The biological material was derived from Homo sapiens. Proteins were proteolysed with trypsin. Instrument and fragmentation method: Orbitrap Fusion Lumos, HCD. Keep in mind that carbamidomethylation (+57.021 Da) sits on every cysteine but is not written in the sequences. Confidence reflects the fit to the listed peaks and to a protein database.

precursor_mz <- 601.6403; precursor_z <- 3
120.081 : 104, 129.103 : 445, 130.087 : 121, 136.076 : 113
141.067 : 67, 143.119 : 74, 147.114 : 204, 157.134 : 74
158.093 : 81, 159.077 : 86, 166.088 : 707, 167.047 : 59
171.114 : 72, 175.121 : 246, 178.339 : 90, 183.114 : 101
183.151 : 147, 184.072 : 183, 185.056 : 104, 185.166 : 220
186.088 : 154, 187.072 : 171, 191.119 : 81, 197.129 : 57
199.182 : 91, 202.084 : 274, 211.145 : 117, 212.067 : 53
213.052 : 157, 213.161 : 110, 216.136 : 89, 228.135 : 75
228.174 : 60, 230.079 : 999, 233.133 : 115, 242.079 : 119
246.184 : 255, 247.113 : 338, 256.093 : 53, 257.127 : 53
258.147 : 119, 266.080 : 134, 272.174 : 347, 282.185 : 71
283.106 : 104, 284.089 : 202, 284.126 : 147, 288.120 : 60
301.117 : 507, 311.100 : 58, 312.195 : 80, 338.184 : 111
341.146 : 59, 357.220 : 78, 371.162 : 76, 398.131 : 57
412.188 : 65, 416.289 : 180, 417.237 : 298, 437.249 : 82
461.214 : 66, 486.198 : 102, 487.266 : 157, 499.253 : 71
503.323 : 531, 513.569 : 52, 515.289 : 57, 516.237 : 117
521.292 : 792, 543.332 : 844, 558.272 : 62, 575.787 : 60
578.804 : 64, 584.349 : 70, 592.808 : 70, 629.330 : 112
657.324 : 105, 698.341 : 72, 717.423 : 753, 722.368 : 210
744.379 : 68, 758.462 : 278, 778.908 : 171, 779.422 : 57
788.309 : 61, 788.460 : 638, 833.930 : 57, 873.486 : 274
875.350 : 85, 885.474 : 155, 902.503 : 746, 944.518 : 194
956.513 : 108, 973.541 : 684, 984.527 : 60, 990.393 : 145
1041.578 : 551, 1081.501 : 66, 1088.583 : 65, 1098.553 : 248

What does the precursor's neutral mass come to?
Neutral mass: 1801.899 Da; formula: (m/z − 1.00728) × 3.

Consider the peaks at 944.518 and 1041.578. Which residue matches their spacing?
The gap comes to 97.060. The residue that fits is proline (P), residue mass 97.053.

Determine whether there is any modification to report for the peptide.
Yes, the peptide carries oxidation on M2 and deamidation on N7.

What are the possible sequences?
VM(ox)LGETN(deam)PADSKPGTIR, probability 0.99

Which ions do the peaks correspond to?
543.332 y5 | 521.292 y10^2+ | 1041.578 y10 | 247.113 b2 | 758.462 y7 | 873.486 y8 | 175.121 y1 | 722.368 y14^2+ | 944.518 y9 | 778.908 y15^2+ | 284.126 int(N(deam)PA) | 629.330 y12^2+ | 183.114 b2-CH4SO | 437.249 y8^2+ | 158.093 y1-NH3 | 371.162 int(PADS) | 698.341 b7-CH4SO | 499.253 int(PADSK) | 578.804 y11^2+ | 288.120 int(GET)

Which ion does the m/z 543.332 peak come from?
The peak at m/z 543.332 belongs to y5, i.e. the last 5 residues (PGTIR), charge 1+.